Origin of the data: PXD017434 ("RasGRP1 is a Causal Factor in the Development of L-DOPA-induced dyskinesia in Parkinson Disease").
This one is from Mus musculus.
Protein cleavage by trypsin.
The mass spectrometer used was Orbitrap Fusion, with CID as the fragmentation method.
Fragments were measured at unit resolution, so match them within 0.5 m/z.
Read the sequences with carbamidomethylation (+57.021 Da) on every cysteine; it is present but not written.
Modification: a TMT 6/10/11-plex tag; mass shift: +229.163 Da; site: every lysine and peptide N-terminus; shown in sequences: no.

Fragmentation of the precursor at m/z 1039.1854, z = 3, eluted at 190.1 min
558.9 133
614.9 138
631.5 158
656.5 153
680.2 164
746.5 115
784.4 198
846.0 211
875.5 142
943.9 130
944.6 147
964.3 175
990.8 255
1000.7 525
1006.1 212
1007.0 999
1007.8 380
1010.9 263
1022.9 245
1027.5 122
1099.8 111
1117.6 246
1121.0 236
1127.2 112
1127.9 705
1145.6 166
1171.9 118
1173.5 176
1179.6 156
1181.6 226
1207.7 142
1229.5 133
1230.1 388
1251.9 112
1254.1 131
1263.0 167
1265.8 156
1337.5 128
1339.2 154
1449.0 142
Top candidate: IEDS(+79.97)QPHIPLIDDTDLEEDAALK
Assignment confidence: 90%
Other candidates: -
Mods: phosphorylation on S4 | Theoretical neutral mass: 3114.5416 Da | Cleavages seen: 6 of 22 | Protein: Plasma membrane calcium-transporting ATPase 2 (Atp2b2, Q9R0K7) | Species: Mus musculus
Fragment annotation:
mz,ion
558.9,b7^2+
614.9,b9-H3PO4^2+
631.5,y4
656.5,b4-H3PO4
746.5,y5
784.4,b5-H3PO4
875.5,y6
943.9,y15^2+
1000.7,y16^2+
1007.0,precursor-H3PO4^3+
1117.6,y8 or y18^2+
1121.0,b17^2+
1181.6,y19^2+
1229.5,b8 or b20-H3PO4^2+